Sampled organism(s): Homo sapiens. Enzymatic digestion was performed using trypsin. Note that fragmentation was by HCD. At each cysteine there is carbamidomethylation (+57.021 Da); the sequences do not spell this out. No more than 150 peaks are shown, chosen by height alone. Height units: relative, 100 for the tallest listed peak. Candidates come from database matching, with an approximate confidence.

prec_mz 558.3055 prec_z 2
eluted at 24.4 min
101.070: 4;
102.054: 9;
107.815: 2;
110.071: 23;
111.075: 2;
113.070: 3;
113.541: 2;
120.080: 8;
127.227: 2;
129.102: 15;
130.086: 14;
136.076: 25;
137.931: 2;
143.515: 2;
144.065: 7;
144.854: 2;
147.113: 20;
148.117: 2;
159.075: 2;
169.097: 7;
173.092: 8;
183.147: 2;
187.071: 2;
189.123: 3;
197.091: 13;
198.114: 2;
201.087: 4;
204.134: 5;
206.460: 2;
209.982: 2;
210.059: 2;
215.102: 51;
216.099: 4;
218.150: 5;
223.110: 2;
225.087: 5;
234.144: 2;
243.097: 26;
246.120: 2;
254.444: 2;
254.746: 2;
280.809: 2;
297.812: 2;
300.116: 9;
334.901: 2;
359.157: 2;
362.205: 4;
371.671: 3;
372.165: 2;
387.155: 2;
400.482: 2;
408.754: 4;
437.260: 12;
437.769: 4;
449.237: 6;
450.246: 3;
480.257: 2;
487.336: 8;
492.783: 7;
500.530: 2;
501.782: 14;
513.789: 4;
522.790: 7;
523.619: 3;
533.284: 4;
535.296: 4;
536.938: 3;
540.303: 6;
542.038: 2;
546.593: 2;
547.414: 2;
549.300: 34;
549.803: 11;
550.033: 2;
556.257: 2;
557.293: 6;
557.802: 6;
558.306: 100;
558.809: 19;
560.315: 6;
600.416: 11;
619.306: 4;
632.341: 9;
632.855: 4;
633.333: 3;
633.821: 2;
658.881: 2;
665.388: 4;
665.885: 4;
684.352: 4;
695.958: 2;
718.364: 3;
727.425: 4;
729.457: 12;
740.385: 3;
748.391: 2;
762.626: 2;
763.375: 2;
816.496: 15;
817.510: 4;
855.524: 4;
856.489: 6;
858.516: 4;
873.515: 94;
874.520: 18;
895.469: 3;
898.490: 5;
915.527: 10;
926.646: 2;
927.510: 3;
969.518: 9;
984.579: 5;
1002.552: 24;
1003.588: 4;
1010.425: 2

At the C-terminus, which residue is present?
K, lysine.

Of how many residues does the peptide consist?
The peptide is 10 residues long.

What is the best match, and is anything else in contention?
(ac)-AEGSEIRLAK
P(correct): 0.99
Close rivals: none found

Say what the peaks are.
y1 (147.113), y2 (218.150), y4 (487.336), y5 (600.416), y6 (729.457), y7 (816.496), y7 2+ (408.754), y8 (873.515), y8 2+ (437.260), y9 (1002.552), y9 2+ (501.782), b2 (243.097), b3 (300.116), b4 (387.155), b9 (969.518), y1-H2O (129.102), y1-NH3 (130.086), y8-NH3 (856.489), y9-H2O 2+ (492.783), b2-H2O (225.087), a2 (215.102), a4 (359.157), prec-H2O 2+ (549.300), prec 2+ (558.306), internal EG-CO (159.075), internal EG (187.071), imm E (102.054), y1 M+1 (148.117), prec-H2O 2+ M+1 (549.803), prec 2+ M+1 (558.809), y8 M+1 (874.520)

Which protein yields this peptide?
Protein disulfide-isomerase (P4HB, P07237), residues 72 to 81.

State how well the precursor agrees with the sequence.
Calc. m/z 558.3064, error -1.6 ppm.

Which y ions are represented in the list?
y1, y2, y4, y5, y6, y7, y8 and y9.